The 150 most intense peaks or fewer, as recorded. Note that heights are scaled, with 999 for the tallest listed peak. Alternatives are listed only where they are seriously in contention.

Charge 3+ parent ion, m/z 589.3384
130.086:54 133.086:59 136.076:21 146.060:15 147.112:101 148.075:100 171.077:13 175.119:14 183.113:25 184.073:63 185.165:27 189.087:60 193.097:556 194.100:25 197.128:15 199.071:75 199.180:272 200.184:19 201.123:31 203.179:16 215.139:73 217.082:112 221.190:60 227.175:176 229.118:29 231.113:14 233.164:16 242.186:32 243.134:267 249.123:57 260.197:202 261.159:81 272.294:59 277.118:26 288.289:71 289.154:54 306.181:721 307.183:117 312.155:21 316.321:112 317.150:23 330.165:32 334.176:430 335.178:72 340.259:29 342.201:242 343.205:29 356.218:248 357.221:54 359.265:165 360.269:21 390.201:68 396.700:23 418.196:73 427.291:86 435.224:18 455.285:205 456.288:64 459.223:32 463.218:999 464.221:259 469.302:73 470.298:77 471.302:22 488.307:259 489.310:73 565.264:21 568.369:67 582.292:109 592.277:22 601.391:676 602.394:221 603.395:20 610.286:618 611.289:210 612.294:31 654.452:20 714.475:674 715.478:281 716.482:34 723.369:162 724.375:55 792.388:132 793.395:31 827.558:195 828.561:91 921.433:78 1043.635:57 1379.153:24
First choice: [Carbamidomethyl]-YLEFISEIIIEVLK 0.75
Observed mass: 1764.993 Da
Peak identities:
y(1)-NH3 130.086
imm. Y 136.076
y(1) 147.112
int(IS-H2O) 183.113
int(SE-CO) 189.087
a(1) 193.097
a(1) 13C 194.100
int(SE-H2O) 199.071
int(II-CO) 199.180
int(II-CO) 13C 200.184
int(IS) 201.123
int(LE-CO) 215.139
int(SE) 217.082
int(II) 227.175
int(EV) 229.118
int(FI-CO) 233.164
y(2)-H2O 242.186
int(LE) 243.134
int(EF-CO) 249.123
y(2) 260.197
int(FI) 261.159
int(EF) 277.118
a(2) 306.181
a(2) 13C 307.183
int(ISE-H2O) 312.155
int(ISE) 330.165
b(2) 334.176
b(2) 13C 335.178
int(III) 340.259
int(IEV) 342.201
int(IEV) 13C 343.205
int(EII) 356.218
int(EII) 13C 357.221
y(3) 359.265
y(3) 13C 360.269
int(LEF) 390.201
a(3) 435.224
int(IIEV) 455.285
int(IIEV) 13C 456.288
b(3) 463.218
b(3) 13C 464.221
int(EIII) 469.302
y(4)-H2O 470.298
y(4)-H2O 13C 471.302
y(4) 488.307
y(4) 13C 489.310
a(4) 582.292
b(4)-H2O 592.277
y(5) 601.391
y(5) 13C 602.394
y(5) 13C2 603.395
b(4) 610.286
b(4) 13C 611.289
b(4) 13C2 612.294
y(6) 714.475
y(6) 13C 715.478
y(6) 13C2 716.482
b(5) 723.369
b(5) 13C 724.375
b(6)-H2O 792.388
b(6)-H2O 13C 793.395
y(7) 827.558
y(7) 13C 828.561
b(7)-H2O 921.433
y(9) 1043.635

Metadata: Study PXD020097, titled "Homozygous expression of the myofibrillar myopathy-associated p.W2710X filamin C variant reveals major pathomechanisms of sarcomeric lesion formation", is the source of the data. Organism: Mus musculus. Experimental condition: material: soleus muscle fiber sarcoplasm, laser-microdissected; extract: tryptic digest. Proteolysis: trypsin. These spectra were measured on Q Exactive.